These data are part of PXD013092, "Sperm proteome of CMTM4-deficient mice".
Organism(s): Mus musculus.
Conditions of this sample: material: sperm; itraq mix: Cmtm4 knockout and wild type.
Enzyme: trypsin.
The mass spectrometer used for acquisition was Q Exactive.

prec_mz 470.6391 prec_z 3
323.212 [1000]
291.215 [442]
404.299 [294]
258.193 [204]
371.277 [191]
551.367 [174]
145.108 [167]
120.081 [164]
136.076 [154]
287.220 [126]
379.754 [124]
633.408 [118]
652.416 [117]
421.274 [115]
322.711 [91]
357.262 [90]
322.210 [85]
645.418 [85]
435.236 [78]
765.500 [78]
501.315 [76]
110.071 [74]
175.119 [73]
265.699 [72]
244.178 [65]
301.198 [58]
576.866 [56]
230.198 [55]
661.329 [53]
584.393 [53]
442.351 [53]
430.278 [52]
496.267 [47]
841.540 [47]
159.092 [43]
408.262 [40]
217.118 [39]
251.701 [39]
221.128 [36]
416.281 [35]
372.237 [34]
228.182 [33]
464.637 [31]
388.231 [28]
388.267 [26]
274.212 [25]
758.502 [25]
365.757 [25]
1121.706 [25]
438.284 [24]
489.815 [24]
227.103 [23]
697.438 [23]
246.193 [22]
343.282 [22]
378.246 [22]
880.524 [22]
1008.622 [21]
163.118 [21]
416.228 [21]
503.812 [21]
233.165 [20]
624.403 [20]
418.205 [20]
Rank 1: [iTRAQ4plex]-LK[iTRAQ4plex]DLTFLK[iTRAQ4plex]
Estimated confidence: 0.99
PTMs: an iTRAQ 4-plex tag on the N-terminus, an iTRAQ 4-plex tag on K2 and an iTRAQ 4-plex tag on K8; Chemical formula: C59[13C]9H116N13[15N]3O15; Calculated monoisotopic mass: 1408.9019 Da; Precursor error: -4.6 ppm; Intensity explained: 62%; Backbone bonds with an ion: 7 of 7; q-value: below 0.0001
Assigned peaks:
323.212 [1000] "b3^2"
291.215 [442] "y1"
404.299 [294] "y2"
258.193 [204] "b1"
371.277 [191] "?"
551.367 [174] "y3"
145.108 [167] "cleaved tag"
120.081 [164] "immonium F"
136.076 [154] "?"
287.220 [126] "?"
379.754 [124] "b4^2"
633.408 [118] "?"
652.416 [117] "y4"
421.274 [115] "b5-18^2"
322.711 [91] "?"
357.262 [90] "?"
322.210 [85] "?"
645.418 [85] "b3"
435.236 [78] "?"
765.500 [78] "y5"
501.315 [76] "internal K[iTRAQ4plex]DL"
110.071 [74] "?"
175.119 [73] "?"
265.699 [72] "b2^2"
244.178 [65] "?"
301.198 [58] "?"
576.866 [56] "y7^2"
230.198 [55] "a1"
661.329 [53] "?"
584.393 [53] "?"
442.351 [53] "?"
430.278 [52] "b5^2"
496.267 [47] "?"
841.540 [47] "b5-18"
159.092 [43] "?"
408.262 [40] "?"
217.118 [39] "?"
251.701 [39] "?"
221.128 [36] "?"
416.281 [35] "?"
372.237 [34] "?"
228.182 [33] "?"
464.637 [31] "precursor-18^3"
388.231 [28] "internal K[iTRAQ4plex]D"
388.267 [26] "?"
274.212 [25] "?"
758.502 [25] "b4"
365.757 [25] "?"
1121.706 [25] "?"
438.284 [24] "?"
489.815 [24] "?"
227.103 [23] "?"
697.438 [23] "?"
246.193 [22] "?"
343.282 [22] "?"
378.246 [22] "?"
880.524 [22] "y6"
1008.622 [21] "?"
163.118 [21] "?"
416.228 [21] "?"
503.812 [21] "b6^2"
233.165 [20] "?"
624.403 [20] "?"
418.205 [20] "?"